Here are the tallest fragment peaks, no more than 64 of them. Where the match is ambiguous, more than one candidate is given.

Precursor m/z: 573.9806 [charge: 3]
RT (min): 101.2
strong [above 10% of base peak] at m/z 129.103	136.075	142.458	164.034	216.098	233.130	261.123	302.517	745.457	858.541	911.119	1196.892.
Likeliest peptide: SQISDPYALLKDLTR
Conf.: toss-up
Observed mass: 1718.920 Da
Matched peaks: Imm-Y = 136.075, b2 = 216.098, int. PY-CO = 233.130, int. PY = 261.123, y6 = 745.457, y7 = 858.541

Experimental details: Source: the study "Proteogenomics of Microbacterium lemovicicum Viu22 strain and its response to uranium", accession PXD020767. The sample material stems from Microbacterium sp. LEw-1055. Sample details: strain: Viu22. The protease used was trypsin. For these measurements the instrument was Q Exactive HF.